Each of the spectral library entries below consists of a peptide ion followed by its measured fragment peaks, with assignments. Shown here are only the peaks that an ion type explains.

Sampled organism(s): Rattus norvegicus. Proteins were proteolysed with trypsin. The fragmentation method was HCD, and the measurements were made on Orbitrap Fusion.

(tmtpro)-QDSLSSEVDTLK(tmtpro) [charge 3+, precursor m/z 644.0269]
'451.321' '999' y(1)
'635.333' '718' b(3)
'548.301' '386' b(2)
'748.417' '301' b(4)
'617.323' '286' b(3)-H2O
'564.405' '282' y(2)
'217.082' '229' internal SE
'1051.525' '227' b(7)
'780.480' '213' y(4)
'904.471' '204' b(6)-H2O
'835.449' '185' b(5)
'665.453' '162' y(3)
'433.274' '162' b(1)
'305.215' '149' whole tag
'817.438' '137' b(5)-H2O
'199.072' '121' internal SE-H2O
'720.423' '91' a(4)
'183.113' '84' internal SL-H2O
'922.479' '81' b(6)
'201.124' '81' internal SL
'730.405' '74' b(4)-H2O
'189.087' '66' internal SE-CO
'1033.514' '63' b(7)-H2O
'762.467' '57' y(4)-H2O
'215.103' '56' internal VD
Estimated probability: 0.99

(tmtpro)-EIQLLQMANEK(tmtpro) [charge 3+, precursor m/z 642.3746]
'675.401' '999' b(3)
'788.485' '619' b(4)
'547.343' '419' b(2)
'434.258' '389' b(1)
'451.321' '289' y(1)
'694.407' '161' y(3)
'901.570' '134' b(5)
'242.150' '118' internal IQ
'580.364' '114' y(2)
'765.444' '113' y(4)
'305.215' '105' whole tag
'647.406' '71' a(3)
'760.490' '64' a(4)
'562.353' '53' y(2)-H2O
'748.416' '48' y(4)-NH3
'199.181' '47' internal LL-CO
'227.176' '45' internal LL
'677.380' '45' y(3)-NH3
'896.484' '42' y(5)
'406.263' '38' a(1)
'519.348' '38' a(2)
'879.458' '31' y(5)-NH3
'1029.630' '29' b(6)
'355.234' '28' internal IQL
'331.144' '25' internal QMA
Estimated probability: 0.99